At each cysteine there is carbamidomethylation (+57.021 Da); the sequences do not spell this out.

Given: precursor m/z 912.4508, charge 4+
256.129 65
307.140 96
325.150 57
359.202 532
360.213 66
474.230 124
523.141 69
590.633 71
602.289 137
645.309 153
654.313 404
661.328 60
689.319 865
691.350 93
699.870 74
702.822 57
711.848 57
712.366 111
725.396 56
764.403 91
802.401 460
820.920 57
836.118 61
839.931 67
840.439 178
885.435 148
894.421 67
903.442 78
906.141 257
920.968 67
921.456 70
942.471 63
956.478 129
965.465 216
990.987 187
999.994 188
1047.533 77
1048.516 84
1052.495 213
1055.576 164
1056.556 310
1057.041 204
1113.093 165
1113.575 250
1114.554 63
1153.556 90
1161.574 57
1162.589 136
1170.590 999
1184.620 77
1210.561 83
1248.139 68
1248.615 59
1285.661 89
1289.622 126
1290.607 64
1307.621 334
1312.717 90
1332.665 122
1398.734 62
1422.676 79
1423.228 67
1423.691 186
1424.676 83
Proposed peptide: KREDAITQQNTIQNEAASLLDPGTSYLSQDPSR (confidence 0.99)
Calculated monoisotopic mass: 3645.7871 Da; Precursor error: -3.6 ppm; Explained intensity: 71%; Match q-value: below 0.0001; Organism: Cricetulus griseus
Fragment assignments:
256.129 65 <int PGT>
307.140 96 <n/a>
325.150 57 <n/a>
359.202 532 <y3>
360.213 66 <n/a>
474.230 124 <y4>
523.141 69 <n/a>
590.633 71 <b15³⁺>
602.289 137 <y5>
645.309 153 <y12-H2O²⁺>
654.313 404 <y12²⁺>
661.328 60 <n/a>
689.319 865 <y6>
691.350 93 <b12-NH3²⁺>
699.870 74 <b12²⁺>
702.822 57 <y13-H2O²⁺>
711.848 57 <n/a>
712.366 111 <n/a>
725.396 56 <n/a>
764.403 91 <n/a>
802.401 460 <y7>
820.920 57 <b14²⁺>
836.118 61 <n/a>
839.931 67 <n/a>
840.439 178 <n/a>
885.435 148 <b15²⁺>
894.421 67 <n/a>
903.442 78 <n/a>
906.141 257 <n/a>
920.968 67 <b16²⁺>
921.456 70 <n/a>
942.471 63 <n/a>
956.478 129 <b17²⁺>
965.465 216 <y8>
990.987 187 <b18-H2O²⁺>
999.994 188 <b18²⁺>
1047.533 77 <b19-H2O²⁺>
1048.516 84 <n/a>
1052.495 213 <y9>
1055.576 164 <n/a>
1056.556 310 <b19²⁺>
1057.041 204 <n/a>
1113.093 165 <b20²⁺>
1113.575 250 <n/a>
1114.554 63 <n/a>
1153.556 90 <y10>
1161.574 57 <b21-H2O²⁺>
1162.589 136 <n/a>
1170.590 999 <b21²⁺>
1184.620 77 <b10>
1210.561 83 <y11>
1248.139 68 <n/a>
1248.615 59 <n/a>
1285.661 89 <b11>
1289.622 126 <y12-H2O>
1290.607 64 <y12-NH3>
1307.621 334 <y12>
1312.717 90 <n/a>
1332.665 122 <b25-H2O²⁺>
1398.734 62 <b12>
1422.676 79 <y13>
1423.228 67 <b26²⁺>
1423.691 186 <n/a>
1424.676 83 <n/a>

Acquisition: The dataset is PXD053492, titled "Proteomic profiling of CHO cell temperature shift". Sample origin: Cricetulus griseus. Recorded for this sample: strain: CHO-K1 (monoclonal antibody producing); material: cells; medium: SFM-II; treatment: 37 °C (no shift). For digestion, trypsin was used. Measured on Orbitrap Eclipse (HCD).